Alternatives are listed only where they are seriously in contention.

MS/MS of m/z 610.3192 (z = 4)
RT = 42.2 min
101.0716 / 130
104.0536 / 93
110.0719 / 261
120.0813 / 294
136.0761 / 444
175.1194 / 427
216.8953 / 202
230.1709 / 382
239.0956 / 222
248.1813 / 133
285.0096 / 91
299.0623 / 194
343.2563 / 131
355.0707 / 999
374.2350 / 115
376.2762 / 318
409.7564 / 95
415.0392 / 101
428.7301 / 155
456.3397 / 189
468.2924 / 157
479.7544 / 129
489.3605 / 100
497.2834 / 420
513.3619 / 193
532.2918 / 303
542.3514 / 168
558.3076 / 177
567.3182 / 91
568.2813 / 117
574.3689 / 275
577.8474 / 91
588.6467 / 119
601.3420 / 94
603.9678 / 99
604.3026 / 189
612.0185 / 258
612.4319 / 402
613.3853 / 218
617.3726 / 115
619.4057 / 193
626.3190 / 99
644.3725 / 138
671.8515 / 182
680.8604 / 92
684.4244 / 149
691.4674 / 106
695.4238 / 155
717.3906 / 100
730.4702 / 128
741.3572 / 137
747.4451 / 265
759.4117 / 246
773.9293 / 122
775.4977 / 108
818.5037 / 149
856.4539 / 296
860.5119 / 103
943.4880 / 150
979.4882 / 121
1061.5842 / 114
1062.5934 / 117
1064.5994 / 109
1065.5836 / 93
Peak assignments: 175.1194: y1 | 230.1709: tag ion | 120.0813: immonium F | 604.3026: y5 | 671.8515: b13-H2O²⁺ | 558.3076: b10²⁺ | 979.4882: y8 | 717.3906: y6 | 680.8604: b13²⁺
Ranking: {"(+229.16)-RGTGGVDTAATGSVFDISNLDR": "probable"}
Calculated monoisotopic mass: 2437.2400 Da
Matched intensity: 16%
Bonds covered: 6 of 21
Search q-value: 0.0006
Measured neutral mass: 2437.248 Da

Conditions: The sample analysed here came from Rattus norvegicus. The sample: material: adenohypophysis; multiplexed conditions: negative control and GnRH (gonadorelin) treated. Proteins were cut into peptides with trypsin. Data were collected with HCD fragmentation on Q Exactive HF.